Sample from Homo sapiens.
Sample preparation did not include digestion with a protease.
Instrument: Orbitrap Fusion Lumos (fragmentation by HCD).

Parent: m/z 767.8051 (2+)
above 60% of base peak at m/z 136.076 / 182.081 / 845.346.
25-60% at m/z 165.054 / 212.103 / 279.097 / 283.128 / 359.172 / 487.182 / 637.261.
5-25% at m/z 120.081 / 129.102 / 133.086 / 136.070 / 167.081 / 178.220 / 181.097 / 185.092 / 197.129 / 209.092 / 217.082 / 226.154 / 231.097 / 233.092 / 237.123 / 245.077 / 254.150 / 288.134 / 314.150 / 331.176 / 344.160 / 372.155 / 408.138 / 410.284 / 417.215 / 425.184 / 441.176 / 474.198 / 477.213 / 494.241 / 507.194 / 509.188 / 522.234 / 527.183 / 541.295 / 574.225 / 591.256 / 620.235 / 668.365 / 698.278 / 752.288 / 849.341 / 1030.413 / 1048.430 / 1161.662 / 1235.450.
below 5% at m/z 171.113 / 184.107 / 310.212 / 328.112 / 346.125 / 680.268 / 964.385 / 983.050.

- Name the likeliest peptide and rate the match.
  [Gln->pyro-Glu]-QPYDPNFYDETY
Confidence: very high, 99%
Competing matches: nothing close

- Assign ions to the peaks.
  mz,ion
120.081,imm F
136.076,imm Y
181.097,a2+
182.081,y1+
184.107,int PN-CO
209.092,b2+
212.103,int PN
217.082,int DE-CO
231.097,int ET
245.077,int DE
279.097,int YD
283.128,y2+
328.112,int DET-H2O
344.160,a3+
346.125,int DET
359.172,int PNF
372.155,b3+
408.138,int YDE
425.184,int NFY
474.198,int DPNF
487.182,b4+
509.188,y4-H2O+
522.234,int PNFY
637.261,int PNFYD
680.268,b6-H2O+
698.278,b6+
845.346,b7+
1030.413,y8-H2O+
1048.430,y8+
1235.450,b10-NH3+

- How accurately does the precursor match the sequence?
  Theoretical m/z 767.8041; mass error +1.3 ppm.

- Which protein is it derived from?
  Heterogeneous nuclear ribonucleoprotein K (HNRNPK, P61978), residues 223 to 234.

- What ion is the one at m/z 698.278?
  Peak m/z 698.278 -> b6+: the first 6 residues (QPYDPN), charge 1+.

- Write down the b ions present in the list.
  b2, b3, b4, b6 and b7.